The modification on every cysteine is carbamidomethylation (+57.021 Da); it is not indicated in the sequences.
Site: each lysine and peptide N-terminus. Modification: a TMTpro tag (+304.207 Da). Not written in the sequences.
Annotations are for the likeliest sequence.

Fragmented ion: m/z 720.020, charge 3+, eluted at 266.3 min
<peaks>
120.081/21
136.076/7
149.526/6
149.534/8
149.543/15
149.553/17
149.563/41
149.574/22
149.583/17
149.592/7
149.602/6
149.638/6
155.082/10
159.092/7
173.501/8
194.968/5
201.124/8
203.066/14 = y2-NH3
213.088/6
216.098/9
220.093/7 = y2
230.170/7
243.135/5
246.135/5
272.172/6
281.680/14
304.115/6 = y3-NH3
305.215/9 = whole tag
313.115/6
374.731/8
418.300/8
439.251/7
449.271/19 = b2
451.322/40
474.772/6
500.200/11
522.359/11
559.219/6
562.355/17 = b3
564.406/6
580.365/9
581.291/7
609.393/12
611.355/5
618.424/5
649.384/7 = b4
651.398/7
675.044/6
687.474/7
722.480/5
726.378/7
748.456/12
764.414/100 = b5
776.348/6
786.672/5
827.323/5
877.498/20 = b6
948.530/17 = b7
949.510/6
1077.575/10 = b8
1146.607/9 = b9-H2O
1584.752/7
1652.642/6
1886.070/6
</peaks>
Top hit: SGLSDLAESLTNDTETNS - fairly confident, 90%
Modifications: only the fixed ones
Elemental formula: C81[13C]7H145N21[15N]2O39
Monoisotopic mass: 2157.0246 Da
Bond coverage: 8 of 17
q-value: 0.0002
Taxon: Mus musculus
Order not shown by the fragments: S1-G2, S9-T16, N17-S18

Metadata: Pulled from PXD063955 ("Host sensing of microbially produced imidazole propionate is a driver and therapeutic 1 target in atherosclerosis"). The specimen is from Mus musculus. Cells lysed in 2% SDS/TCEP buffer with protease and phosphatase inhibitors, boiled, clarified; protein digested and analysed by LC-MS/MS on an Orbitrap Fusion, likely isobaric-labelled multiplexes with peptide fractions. Peptides were produced with trypsin as the protease. MS/MS on Orbitrap Fusion, fragmentation by HCD.